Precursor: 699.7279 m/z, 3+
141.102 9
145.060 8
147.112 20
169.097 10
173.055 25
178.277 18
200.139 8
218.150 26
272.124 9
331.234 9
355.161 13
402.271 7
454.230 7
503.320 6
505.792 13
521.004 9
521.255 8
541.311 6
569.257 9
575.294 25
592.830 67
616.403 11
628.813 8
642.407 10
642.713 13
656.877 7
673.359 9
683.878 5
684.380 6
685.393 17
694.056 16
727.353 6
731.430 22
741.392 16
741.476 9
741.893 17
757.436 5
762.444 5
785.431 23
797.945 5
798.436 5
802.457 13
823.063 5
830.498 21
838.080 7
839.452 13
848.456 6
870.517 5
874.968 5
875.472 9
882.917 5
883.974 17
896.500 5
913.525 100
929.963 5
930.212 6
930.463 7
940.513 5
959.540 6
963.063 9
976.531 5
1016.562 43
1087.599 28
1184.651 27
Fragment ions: [(141.102, "int(PA-CO)"), (145.060, "a1"), (147.112, "y1"), (169.097, "int(PA)"), (173.055, "b1"), (200.139, "y2-H2O"), (218.150, "y2"), (272.124, "b2"), (331.234, "y3"), (355.161, "int(PAGE)"), (402.271, "y4"), (454.230, "int(PAGEV)"), (503.320, "y5"), (505.792, "b8^2"), (541.311, "b9^2"), (569.257, "int(PAGEVD)"), (575.294, "b4"), (592.830, "y12^2"), (616.403, "y6"), (656.877, "y13^2"), (683.878, "b12^2"), (684.380, "b12^2 iso1"), (694.056, "prec-NH3^3"), (731.430, "y7"), (741.392, "b13^2"), (741.893, "b13^2 iso1"), (757.436, "a6"), (785.431, "b6"), (830.498, "y8"), (839.452, "b15-H2O^2"), (848.456, "b15^2"), (874.968, "b16-H2O^2"), (875.472, "b16-H2O^2 iso1"), (883.974, "b16^2"), (896.500, "b7-NH3"), (913.525, "b7"), (940.513, "b17^2"), (959.540, "y9"), (963.063, "y18^2"), (1016.562, "y10"), (1087.599, "y11"), (1184.651, "y12")]
First choice: [Carbamyl]-EVFRPLKPAGEVDLTALAK
P(correct): 0.90
Molecular formula: C95H157N25O28 | Monoisotopic mass: 2096.1630 Da | Mass error: -0.5 ppm | Bond coverage: 16 of 18 | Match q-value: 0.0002 | Neutral mass: 2096.162 Da

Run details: The study's record names Homo sapiens and Mus musculus. PAC digest on HILIC beads (KingFisher) with trypsin; nanoLC on 25 cm Aurora C18 column, 70 min gradient; Orbitrap Fusion Lumos, DIA mode (45 windows). Experimental condition: genotype: JMJD5 wild type. Proteins were subjected to digestion with trypsin. Fragmentation by HCD; spectra measured on Orbitrap Fusion Lumos.